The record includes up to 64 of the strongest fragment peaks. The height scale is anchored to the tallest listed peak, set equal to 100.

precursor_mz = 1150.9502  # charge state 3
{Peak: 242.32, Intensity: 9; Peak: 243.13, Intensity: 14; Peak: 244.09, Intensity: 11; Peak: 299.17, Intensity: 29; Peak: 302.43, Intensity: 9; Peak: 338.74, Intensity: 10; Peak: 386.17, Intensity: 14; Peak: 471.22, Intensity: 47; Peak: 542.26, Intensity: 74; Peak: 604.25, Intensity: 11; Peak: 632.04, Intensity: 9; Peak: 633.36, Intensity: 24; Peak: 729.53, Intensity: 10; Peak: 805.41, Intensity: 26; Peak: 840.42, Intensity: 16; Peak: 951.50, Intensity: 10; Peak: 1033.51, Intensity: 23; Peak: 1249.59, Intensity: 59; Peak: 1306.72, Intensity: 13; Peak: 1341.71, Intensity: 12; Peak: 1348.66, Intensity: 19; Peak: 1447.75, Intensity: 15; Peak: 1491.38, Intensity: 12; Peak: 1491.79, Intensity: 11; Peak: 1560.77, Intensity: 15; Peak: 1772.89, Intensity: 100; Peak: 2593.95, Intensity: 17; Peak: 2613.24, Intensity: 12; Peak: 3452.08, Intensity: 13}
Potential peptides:
  [+43.0058]-IAADGAVQALLENKIKPDIVVTDLDGDSASLQK | tentative
Fragment matches: y17 at 1772.89, b6 at 542.26, y12 at 1249.59, b5 at 471.22, b3 at 299.17, y8 at 805.41, y6 at 633.36, y10 at 1033.51, y13 at 1348.66, b9 at 840.42, y14 at 1447.75, int(LE) at 243.13, y25(2+) at 1341.71, int(EN) at 244.09

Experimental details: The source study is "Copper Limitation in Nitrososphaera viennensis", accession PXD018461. The analysed material came from Nitrososphaera viennensis EN76. Experimental condition: strain: EN76; material: cells; treatment: copper limitation (TETA chelator); time: 13 days; extract: TRIzol protein extract. Protease for the digest: trypsin. Spectrometer: Q Exactive Plus. Processing: isotope clusters collapsed and converted to charge 1; other peaks left as measured.